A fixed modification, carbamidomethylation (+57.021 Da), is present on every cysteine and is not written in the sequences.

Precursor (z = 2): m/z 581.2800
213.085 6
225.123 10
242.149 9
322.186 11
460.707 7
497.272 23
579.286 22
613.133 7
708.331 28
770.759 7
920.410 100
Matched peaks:
322.19: y(2)
579.29: y(5)
708.33: y(6)
920.41: y(8)
460.71: y(8)(2+)
242.15: b(2)
225.12: b(2)-NH3
213.09: int. PD
Sequence: IQPDEGAEFR - 0.90
Calculated monoisotopic mass: 1160.5462 Da; Precursor error: -0.6 ppm; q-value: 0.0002; Measured neutral mass: 1160.545 Da

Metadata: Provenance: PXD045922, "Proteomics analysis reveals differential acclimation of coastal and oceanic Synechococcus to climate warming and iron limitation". Recorded for this sample: organism: Synechococcus sp; material: cells; medium: Aquil synthetic seawater. Enzymatic digestion was performed using trypsin. Acquisition instrument: Q Exactive.